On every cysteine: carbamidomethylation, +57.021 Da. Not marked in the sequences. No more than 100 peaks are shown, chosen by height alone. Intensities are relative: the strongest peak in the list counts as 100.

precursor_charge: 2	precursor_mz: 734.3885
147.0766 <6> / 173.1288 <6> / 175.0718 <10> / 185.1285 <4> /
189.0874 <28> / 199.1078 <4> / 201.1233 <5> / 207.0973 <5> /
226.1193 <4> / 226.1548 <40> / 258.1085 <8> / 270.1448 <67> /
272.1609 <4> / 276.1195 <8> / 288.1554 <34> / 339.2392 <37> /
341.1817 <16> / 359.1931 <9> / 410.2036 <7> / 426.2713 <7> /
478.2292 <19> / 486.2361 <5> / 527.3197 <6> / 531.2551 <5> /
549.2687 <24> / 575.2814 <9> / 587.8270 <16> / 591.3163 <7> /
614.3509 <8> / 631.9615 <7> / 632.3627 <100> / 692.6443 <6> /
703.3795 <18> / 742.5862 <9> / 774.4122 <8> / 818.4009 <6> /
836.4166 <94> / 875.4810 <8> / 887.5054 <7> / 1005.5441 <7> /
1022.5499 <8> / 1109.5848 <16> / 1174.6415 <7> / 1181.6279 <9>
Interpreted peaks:
  207.0973 y2
  632.3627 y6
  875.4810 y8
  1022.5499 y9
  1109.5848 y10
  175.0718 b2
  288.1554 b3
  359.1931 b4
  836.4166 b8
  1174.6415 b11
  587.8270 b11²⁺
  189.0874 y2-H2O
  276.1195 y3-H2O
  614.3509 y6-H2O
  270.1448 b3-H2O
  341.1817 b4-H2O
  575.2814 b6-H2O
  703.3795 b7-H2O
  818.4009 b8-H2O
  410.2036 b8-NH3²⁺
  147.0766 a2
  173.1288 int SI-CO
  185.1285 int IA
  201.1233 int SI
  226.1548 int PK
  272.1609 int SIA
  339.2392 int PKI
  426.2713 int PKIS
  478.2292 int SFKD
  527.3197 int PKIST
Matches:
1. SSIASFKDPKISTS - 99%
Chemical formula: C64H106N16O23
Calculated monoisotopic mass: 1466.7617 Da
Mass error: +0.5 ppm
Cleavages seen: 8 of 13
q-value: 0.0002
Neutral mass: 1466.762 Da

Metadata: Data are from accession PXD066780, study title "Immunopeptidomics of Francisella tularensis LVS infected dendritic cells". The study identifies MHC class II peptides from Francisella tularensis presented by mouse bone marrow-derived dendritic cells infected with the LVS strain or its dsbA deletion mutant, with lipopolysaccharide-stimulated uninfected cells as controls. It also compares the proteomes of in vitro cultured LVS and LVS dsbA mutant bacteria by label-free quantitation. The peptides were measured without protease digestion. Instrument: Q Exactive.